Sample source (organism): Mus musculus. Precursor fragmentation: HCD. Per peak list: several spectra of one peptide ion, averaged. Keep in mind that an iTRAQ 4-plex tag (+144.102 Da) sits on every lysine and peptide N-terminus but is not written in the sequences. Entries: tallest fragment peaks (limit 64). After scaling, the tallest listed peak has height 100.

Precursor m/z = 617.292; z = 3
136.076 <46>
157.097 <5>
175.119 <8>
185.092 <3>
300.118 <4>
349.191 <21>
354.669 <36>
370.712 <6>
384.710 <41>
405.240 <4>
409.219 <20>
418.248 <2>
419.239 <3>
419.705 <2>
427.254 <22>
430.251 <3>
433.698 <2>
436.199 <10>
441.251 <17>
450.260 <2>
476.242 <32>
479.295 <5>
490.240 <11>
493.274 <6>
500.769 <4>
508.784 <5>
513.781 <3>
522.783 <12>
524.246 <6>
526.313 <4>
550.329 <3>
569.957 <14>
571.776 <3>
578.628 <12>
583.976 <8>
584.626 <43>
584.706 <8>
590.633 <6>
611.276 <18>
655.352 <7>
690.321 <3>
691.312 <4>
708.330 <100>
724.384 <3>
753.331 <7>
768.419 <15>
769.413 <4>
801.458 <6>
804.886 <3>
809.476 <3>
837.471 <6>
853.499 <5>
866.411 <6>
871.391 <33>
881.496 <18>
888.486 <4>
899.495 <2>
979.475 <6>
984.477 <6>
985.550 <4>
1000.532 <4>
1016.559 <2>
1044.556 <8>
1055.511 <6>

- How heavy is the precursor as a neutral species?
  The expression (m/z − 1.00728) × 3 evaluates to 1848.854 Da.

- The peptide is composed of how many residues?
  It contains 14 residues.

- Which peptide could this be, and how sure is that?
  {"ERPTS(+79.97)AIYPSDSFR": "85%", "ERPT(+79.97)SAIYPSDSFR": "10%"}
Localization is not certain.

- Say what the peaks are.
  y6 at 708.330; immonium Y at 136.076; p-H3PO4³⁺ at 584.626; b6-H3PO4²⁺ at 384.710; y6²⁺ at 354.669; y7 at 871.391; b5-H3PO4²⁺ at 349.191; y3 at 409.219; b7-H3PO4 at 881.496; y5 at 611.276; b7-H3PO4²⁺ at 441.251; b6-H3PO4 at 768.419; b8-H3PO4²⁺ at 522.783; b7²⁺ at 490.240; y7²⁺ at 436.199; b8-H3PO4 at 1044.556; y1 at 175.119; y9 at 1055.511; y8 at 984.477; y4 at 524.246; b7 at 979.475; int. PS-CO at 157.097; y6-NH3 at 691.312; int. PSD at 300.118; b6-H3PO4 M+1 at 769.413; y6-H2O at 690.321; b2 at 430.251; int. PS at 185.092; b8²⁺ at 571.776; b6²⁺ at 433.698

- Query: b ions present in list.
  b2, b6, b7 and b8.